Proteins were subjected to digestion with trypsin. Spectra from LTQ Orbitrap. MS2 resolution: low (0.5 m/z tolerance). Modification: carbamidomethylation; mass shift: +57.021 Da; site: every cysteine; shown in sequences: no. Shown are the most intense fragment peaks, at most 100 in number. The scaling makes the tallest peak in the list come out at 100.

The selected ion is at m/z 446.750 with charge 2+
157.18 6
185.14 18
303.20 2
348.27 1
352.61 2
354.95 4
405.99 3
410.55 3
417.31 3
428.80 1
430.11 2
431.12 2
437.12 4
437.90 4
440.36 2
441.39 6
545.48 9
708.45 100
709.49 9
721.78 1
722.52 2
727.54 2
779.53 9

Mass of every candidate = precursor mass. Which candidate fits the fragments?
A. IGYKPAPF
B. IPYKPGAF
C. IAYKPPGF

C. b and y ions matched: 4 for A, 2 for B and 8 for C.

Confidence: 99%
Interpreted peaks: 157.18 is a2 | 185.14 is b2 | 348.27 is b3 | 354.95 is y6^2 | 417.31 is y4 | 545.48 is y5 | 708.45 is y6 | 727.54 is b7 | 779.53 is y7